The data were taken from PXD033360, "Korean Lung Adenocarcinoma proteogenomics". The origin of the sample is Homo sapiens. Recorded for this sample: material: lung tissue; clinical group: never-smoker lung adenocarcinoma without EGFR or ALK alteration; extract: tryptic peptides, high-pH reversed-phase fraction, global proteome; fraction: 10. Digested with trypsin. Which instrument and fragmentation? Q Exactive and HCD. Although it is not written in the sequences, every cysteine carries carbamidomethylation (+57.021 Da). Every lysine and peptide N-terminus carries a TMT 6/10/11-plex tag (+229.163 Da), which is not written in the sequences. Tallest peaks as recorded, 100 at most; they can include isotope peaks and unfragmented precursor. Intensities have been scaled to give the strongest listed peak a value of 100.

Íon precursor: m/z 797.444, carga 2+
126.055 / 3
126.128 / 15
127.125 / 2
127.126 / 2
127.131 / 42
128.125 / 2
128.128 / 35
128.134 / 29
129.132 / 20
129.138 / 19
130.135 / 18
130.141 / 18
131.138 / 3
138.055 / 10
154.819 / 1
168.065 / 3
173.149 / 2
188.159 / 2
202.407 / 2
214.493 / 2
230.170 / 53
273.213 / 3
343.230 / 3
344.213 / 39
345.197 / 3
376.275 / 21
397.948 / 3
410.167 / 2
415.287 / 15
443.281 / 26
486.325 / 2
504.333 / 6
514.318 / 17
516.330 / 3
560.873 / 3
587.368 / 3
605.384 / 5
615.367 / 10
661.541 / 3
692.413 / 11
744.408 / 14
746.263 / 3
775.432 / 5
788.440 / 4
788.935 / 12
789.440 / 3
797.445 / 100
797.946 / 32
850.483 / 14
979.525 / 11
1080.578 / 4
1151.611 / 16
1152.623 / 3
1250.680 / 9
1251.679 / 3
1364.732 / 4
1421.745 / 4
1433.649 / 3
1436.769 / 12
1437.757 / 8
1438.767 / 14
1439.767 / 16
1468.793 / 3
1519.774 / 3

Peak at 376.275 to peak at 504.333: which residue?
The spacing comes out at 128.058. That corresponds to glutamine (Q), residue mass 128.059.

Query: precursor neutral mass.
Result 1592.873 Da; calc: (m/z − 1.00728) × 2.

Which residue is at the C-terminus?
K, lysine.

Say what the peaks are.
376.275	y1+ +K
504.333	y2+ +Q
605.384	y3+ +T
692.413	y4+ +S
850.483	y6+ +GT
979.525	y7+ +E
1080.578	y8+ +T
1151.611	y9+ +A
1250.680	y10+ +V
344.213	b1+ +N
443.281	b2+ +V
514.318	b3+ +A
615.367	b4+ +T
744.408	b5+ +E
587.368	y3-H2O+
415.287	a2+
486.325	a3+
788.440	precursor-H2O++
788.935	precursor-NH3++
797.445	precursor++
230.170	cleaved tag
126.128	reporter
127.125	reporter
127.126	reporter
127.131	reporter
128.125	reporter
128.128	reporter
128.134	reporter
129.132	reporter
129.138	reporter
130.135	reporter
130.141	reporter
131.138	reporter
789.440	precursor-NH3++ iso1
797.946	precursor++ iso1
1152.623	y9+ iso1
1251.679	y10+ iso1

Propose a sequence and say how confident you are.
1. NVATEGTSTQK [0.99]